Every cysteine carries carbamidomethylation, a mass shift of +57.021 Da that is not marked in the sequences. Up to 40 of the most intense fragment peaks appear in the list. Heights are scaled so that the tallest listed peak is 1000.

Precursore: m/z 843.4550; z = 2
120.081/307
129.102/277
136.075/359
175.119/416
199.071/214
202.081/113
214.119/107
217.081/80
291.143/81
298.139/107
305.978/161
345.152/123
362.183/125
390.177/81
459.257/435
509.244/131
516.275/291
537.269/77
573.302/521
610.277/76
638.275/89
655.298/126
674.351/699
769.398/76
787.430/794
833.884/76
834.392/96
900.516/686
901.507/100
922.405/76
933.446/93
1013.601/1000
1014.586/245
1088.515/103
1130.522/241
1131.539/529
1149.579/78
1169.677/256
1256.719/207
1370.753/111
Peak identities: y1-18 129.102 | b2-18 199.071 | NS internal 202.081 | VN internal 214.119 | b2 217.081 | b3-18 298.139 | y5 459.257 | y6 516.275 | y7 573.302 | b7-18 655.298 | y8 674.351 | y9 787.430 | y10 900.516 | y11 1013.601 | y13 1169.677 | y14 1256.719 | y15 1370.753
Leading candidate: ESVNSGVLIITGGPGTGK
Confidence in the match: 0.99
Modified residues: none
Molecular formula: C72H124N20O26
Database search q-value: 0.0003
Species: Clostridioides difficile
Neutral mass: 1684.895 Da
Order not fixed by the main ion series: E1-S2, G6-V7, P14-K18

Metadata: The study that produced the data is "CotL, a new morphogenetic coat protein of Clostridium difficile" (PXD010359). Species: Clostridioides difficile 630. The study characterises CotL, a spore coat protein of Clostridioides difficile needed for assembly of the spore coat and exosporium. Shotgun proteomics of purified spores was used to identify spore proteins. Only one run, from strain 630 spores, is deposited here. Experimental condition: strain: 630; material: spores; extract: total spore proteins, urea 8 M. The digest was prepared with trypsin. The mass spectrometer used was Q Exactive HF, with HCD as the fragmentation method.